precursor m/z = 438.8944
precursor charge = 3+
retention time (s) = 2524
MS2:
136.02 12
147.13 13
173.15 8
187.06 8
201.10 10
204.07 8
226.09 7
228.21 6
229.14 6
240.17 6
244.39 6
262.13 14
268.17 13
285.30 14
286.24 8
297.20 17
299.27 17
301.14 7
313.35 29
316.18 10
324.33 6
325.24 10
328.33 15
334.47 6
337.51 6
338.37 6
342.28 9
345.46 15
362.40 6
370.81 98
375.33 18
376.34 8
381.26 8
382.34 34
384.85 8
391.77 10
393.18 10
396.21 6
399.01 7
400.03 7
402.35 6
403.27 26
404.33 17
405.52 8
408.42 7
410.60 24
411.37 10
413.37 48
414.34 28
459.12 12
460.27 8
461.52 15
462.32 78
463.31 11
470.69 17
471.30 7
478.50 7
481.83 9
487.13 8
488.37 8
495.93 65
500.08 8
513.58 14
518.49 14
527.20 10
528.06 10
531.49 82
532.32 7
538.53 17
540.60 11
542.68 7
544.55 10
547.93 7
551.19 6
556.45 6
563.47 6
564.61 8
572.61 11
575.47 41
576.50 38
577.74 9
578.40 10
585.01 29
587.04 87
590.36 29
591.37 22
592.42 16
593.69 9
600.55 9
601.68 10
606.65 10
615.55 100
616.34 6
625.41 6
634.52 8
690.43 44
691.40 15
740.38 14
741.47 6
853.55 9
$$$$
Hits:
* GLT(-h2o)AYHDISLDK | fairly confident
Formula: C59H91N15O19 | Calculated mass: 1313.6616 Da | Precursor mass error: -0.1 ppm | Bonds covered: 10 of 11 | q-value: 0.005
Peak identities:
| m/z | ion |
|---|---|
| 147.13 | y1 |
| 262.13 | y2 |
| 375.33 | y3 |
| 462.32 | y4 |
| 575.47 | y5 |
| 690.43 | y6 |
| 495.93 | y8++ |
| 531.49 | y9++ |
| 382.34 | y10+++ |
| 325.24 | b4 |
| 488.37 | b5 |
| 625.41 | b6 |
| 313.35 | b6++ |
| 740.38 | b7 |
| 370.81 | b7++ |
| 853.55 | b8 |
| 585.01 | b11++ |
| 136.02 | immonium Y |
| 463.31 | y4 isotope |
| 691.40 | y6 isotope |
| 741.47 | b7 isotope |

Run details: The study covers Mus musculus and Rattus norvegicus. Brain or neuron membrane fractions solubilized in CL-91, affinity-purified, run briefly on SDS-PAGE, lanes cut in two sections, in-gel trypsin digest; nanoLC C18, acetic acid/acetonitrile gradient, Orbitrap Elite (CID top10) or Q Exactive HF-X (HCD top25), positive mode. Sample details: material: brain membrane fraction; treatment: affinity purification with anti-NRX1-3; method: Orbitrap Elite, CID top10. Proteolysis was carried out with trypsin. Fragmentation mode: CID. Fragment m/z values are accurate only to about 0.5.